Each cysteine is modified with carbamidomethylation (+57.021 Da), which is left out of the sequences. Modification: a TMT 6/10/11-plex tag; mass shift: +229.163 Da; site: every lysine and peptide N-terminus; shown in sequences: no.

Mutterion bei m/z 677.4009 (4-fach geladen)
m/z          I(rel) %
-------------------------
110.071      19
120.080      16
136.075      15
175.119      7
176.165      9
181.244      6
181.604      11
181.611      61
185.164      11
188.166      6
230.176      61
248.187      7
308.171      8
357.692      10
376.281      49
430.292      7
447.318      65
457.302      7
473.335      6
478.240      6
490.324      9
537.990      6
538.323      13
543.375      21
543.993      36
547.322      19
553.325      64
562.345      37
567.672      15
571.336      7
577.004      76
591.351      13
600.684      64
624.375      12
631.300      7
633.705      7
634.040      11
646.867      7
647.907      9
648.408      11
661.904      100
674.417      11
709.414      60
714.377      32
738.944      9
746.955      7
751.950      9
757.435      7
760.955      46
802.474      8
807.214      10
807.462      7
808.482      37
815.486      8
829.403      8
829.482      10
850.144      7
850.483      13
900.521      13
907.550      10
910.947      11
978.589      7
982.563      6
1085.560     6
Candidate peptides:
1. SLIMQYKPTHAAVVFDAK, very high, 99%
PTMs: only the fixed ones | Chemical formula: C117[13C]12H207N26[15N]3O31S | Explained intensity: 60% | Bonds covered: 14 of 17 | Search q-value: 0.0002 | Observed mass: 2705.574 Da
Interpreted peaks: 110.071 -> imm. H, 120.080 -> imm. F, 136.075 -> imm. Y, 376.281 -> y(1), 430.292 -> b(2), 447.318 -> y(2), 543.375 -> b(3), 553.325 -> b(10)+++, 562.345 -> y(3), 577.004 -> b(11)+++, 600.684 -> b(12)+++, 633.705 -> b(13)+++, 634.040 -> b(13)+++ iso1, 661.904 -> b(7)++, 674.417 -> b(4), 709.414 -> y(4), 751.950 -> b(9)-H2O++, 760.955 -> b(9)++, 802.474 -> b(5), 808.482 -> y(5), 829.482 -> b(10)++, 900.521 -> b(12)++, 907.550 -> y(6), 978.589 -> y(7)

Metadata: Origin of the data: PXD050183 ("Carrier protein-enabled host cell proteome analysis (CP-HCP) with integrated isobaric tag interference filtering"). Organism(s): Escherichia coli. Protein cleavage by trypsin. Acquired on Orbitrap Fusion with HCD.